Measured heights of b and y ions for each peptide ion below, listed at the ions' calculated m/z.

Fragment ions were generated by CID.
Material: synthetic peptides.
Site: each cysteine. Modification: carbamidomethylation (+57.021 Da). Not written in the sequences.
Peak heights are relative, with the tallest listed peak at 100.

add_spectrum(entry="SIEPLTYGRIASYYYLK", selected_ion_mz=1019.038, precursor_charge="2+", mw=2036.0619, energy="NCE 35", ions=[(423.260, 7, "y3+"), (586.324, 14, "y4+"), (601.332, 4, "b11++"), (617.335, 4, "y10++"), (641.350, 4, "b6+"), (726.380, 4, "b13++"), (749.387, 11, "y5+"), (804.414, 14, "b7+"), (805.932, 11, "y13++"), (807.912, 7, "b14++"), (836.419, 14, "y6+"), (854.459, 100, "y14++"), (861.435, 64, "b8+"), (889.443, 7, "b15++"), (907.456, 7, "y7+"), (918.980, 25, "y15++"), (945.985, 7, "b16++"), (975.522, 11, "y16++"), (1130.620, 7, "b10+"), (1201.658, 11, "b11+"), (1233.663, 7, "y10+"), (1288.690, 7, "b12+"), (1396.726, 7, "y11+"), (1451.753, 18, "b13+"), (1497.774, 7, "y12+"), (1614.816, 11, "b14+"), (1707.911, 4, "y14+"), (1777.880, 11, "b15+"), (1890.964, 7, "b16+")])

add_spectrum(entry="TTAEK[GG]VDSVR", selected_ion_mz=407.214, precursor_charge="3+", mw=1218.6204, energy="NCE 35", ions=[(175.119, 12, "y1+"), (203.103, 23, "b2+"), (238.627, 4, "y4++"), (274.187, 5, "y2+"), (288.161, 5, "y5++"), (323.164, 5, "b5++"), (361.219, 24, "y3+"), (372.698, 14, "b6++"), (430.211, 13, "b7++"), (473.727, 14, "b8++"), (476.246, 69, "y4+"), (509.270, 100, "y8++"), (559.794, 14, "y9++"), (575.315, 11, "y5+"), (645.320, 4, "b5+"), (744.389, 2, "b6+")])

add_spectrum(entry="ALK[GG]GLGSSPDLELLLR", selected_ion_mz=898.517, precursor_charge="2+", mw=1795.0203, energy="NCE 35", ions=[(288.203, 3, "y2+"), (401.287, 6, "y3+"), (427.266, 37, "b3+"), (484.288, 6, "b4+"), (484.792, 5, "y8++"), (514.371, 13, "y4+"), (597.372, 34, "b5+"), (643.414, 9, "y5+"), (654.393, 14, "b6+"), (698.378, 1, "b13++"), (741.425, 15, "b7+"), (754.920, 1, "b14++"), (756.498, 21, "y6+"), (806.457, 80, "y14++"), (811.462, 2, "b15++"), (828.457, 25, "b8+"), (862.999, 5, "y15++"), (871.525, 5, "y7+"), (968.578, 67, "y8+"), (1040.537, 6, "b10+"), (1055.609, 43, "y9+"), (1142.642, 34, "y10+"), (1153.621, 4, "b11+"), (1199.663, 100, "y11+"), (1282.664, 6, "b12+"), (1312.747, 17, "y12+"), (1369.769, 73, "y13+"), (1395.748, 5, "b13+"), (1508.832, 5, "b14+"), (1621.916, 6, "b15+")])

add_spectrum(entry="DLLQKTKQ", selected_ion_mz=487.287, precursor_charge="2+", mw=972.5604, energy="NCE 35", ions=[(147.076, 23, "y1+"), (229.118, 25, "b2+"), (275.171, 9, "y2+"), (299.682, 1, "b5++"), (316.690, 2, "y5++"), (342.202, 11, "b3+"), (373.232, 66, "y6++"), (376.219, 20, "y3+"), (414.253, 10, "b7++"), (429.774, 100, "y7++"), (470.261, 40, "b4+"), (504.314, 34, "y4+"), (598.356, 16, "b5+"), (632.373, 45, "y5+"), (699.404, 21, "b6+"), (745.457, 38, "y6+"), (827.499, 79, "b7+")])

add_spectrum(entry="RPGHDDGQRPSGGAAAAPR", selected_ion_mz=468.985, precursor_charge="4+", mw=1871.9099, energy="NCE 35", ions=[(172.108, 1, "y3++"), (175.119, 4, "y1+"), (207.627, 3, "y4++"), (224.624, 8, "b4++"), (243.145, 6, "y5++"), (254.161, 11, "b2+"), (272.172, 20, "y2+"), (278.664, 1, "y6++"), (282.138, 12, "b5++"), (307.174, 1, "y7++"), (311.183, 4, "b3+"), (337.521, 1, "y11+++"), (339.651, 20, "b6++"), (343.209, 40, "y3+"), (368.162, 4, "b7++"), (372.848, 1, "b10+++"), (401.859, 1, "b11+++"), (414.246, 72, "y4+"), (420.866, 3, "b12+++"), (432.191, 3, "b8++"), (437.557, 2, "y14+++"), (439.873, 16, "b13+++"), (448.242, 10, "b4+"), (463.552, 4, "b14+++"), (485.283, 26, "y5+"), (487.231, 24, "b15+++"), (505.778, 6, "y11++"), (510.242, 3, "b9++"), (510.910, 5, "b16+++"), (521.585, 2, "y16+++"), (534.589, 2, "b17+++"), (540.593, 12, "y17+++"), (556.320, 2, "y6+"), (558.768, 2, "b10++"), (563.268, 3, "b5+"), (569.807, 5, "y12++"), (572.944, 4, "y18+++"), (598.318, 22, "y13++"), (602.284, 1, "b11++"), (613.342, 1, "y7+"), (630.795, 4, "b12++"), (655.832, 18, "y14++"), (659.306, 43, "b13++"), (678.295, 2, "b6+"), (694.824, 100, "b14++"), (713.345, 17, "y15++"), (730.343, 43, "b15++"), (765.861, 13, "b16++"), (801.380, 1, "b17++")])